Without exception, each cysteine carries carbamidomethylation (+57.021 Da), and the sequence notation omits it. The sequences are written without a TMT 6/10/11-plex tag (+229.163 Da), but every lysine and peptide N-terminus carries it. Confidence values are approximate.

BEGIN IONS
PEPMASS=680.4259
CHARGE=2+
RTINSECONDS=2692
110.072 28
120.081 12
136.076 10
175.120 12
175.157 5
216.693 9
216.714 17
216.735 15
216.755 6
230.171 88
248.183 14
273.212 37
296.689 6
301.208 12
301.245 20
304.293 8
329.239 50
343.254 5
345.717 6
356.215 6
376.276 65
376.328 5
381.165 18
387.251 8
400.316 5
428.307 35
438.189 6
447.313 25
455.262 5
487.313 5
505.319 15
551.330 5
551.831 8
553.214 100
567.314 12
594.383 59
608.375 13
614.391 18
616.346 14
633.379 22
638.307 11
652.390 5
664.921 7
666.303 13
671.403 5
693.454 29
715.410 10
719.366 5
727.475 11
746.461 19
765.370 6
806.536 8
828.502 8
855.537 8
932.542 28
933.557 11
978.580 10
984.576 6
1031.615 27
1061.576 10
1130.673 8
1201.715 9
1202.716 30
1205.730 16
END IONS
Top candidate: VVWLQEK (secure)
PTMs: only the fixed ones
Elemental formula: C59[13C]8H108N12[15N]2O15
Precursor error: +3.3 ppm
Matched intensity: 39%
Backbone bonds with an ion: 6 of 6
Explained peaks: 230.171 -> tag ion; 301.245 -> a1; 329.239 -> b1; 376.276 -> y1; 400.316 -> a2; 428.307 -> b2; 487.313 -> y2-H2O; 505.319 -> y2; 614.391 -> b3; 616.346 -> y3-NH3; 633.379 -> y3; 727.475 -> b4; 746.461 -> y4; 855.537 -> b5; 932.542 -> y5; 984.576 -> b6; 1031.615 -> y6

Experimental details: Species sampled: Rattus norvegicus. Sample details: material: adenohypophysis; multiplexed conditions: negative control and GnRH (gonadorelin) treated. enzyme=trypsin. The instrument was Q Exactive HF, and the fragmentation method was HCD.